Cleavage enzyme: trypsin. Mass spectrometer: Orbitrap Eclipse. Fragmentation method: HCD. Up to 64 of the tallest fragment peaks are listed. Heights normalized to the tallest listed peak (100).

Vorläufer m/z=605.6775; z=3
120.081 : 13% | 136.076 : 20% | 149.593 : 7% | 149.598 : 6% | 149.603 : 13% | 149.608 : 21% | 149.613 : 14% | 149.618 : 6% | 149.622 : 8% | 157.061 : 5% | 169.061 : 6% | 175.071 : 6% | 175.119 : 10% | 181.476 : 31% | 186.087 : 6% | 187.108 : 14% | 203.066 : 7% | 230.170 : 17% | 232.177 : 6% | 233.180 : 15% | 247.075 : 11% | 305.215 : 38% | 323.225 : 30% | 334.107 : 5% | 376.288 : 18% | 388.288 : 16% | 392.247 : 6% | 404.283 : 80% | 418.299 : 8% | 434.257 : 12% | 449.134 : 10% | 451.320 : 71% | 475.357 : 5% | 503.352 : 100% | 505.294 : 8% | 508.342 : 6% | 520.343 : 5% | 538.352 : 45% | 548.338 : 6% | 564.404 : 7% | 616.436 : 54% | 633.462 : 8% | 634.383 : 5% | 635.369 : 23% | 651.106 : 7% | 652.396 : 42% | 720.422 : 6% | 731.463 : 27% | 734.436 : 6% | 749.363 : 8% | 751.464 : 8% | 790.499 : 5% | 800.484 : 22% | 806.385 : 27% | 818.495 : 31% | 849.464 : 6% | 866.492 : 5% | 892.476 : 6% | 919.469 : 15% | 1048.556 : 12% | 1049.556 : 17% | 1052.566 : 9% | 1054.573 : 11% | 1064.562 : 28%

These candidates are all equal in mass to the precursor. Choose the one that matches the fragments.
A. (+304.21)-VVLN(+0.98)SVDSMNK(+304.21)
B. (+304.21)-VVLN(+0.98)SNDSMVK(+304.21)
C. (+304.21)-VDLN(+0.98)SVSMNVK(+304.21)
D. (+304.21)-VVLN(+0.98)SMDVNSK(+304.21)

D

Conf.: very high
Marked peaks: internal N(+0.98)S-CO at 175.071; internal N(+0.98)S at 203.066; internal MD at 247.075; intact tag at 305.215; internal N(+0.98)SM at 334.107; a1 at 376.288; b1 at 404.283; internal N(+0.98)SMD at 449.134; y1 at 451.320; a2 at 475.357; b2 at 503.352; y2-H2O at 520.343; y2 at 538.352; b3 at 616.436; y3-H2O at 634.383; y3-NH3 at 635.369; y3 at 652.396; b4 at 731.463; y4-NH3 at 734.436; y4 at 751.464; a5 at 790.499; b5-H2O at 800.484; b5 at 818.495; y5-NH3 at 849.464; y5 at 866.492; b7 at 1064.562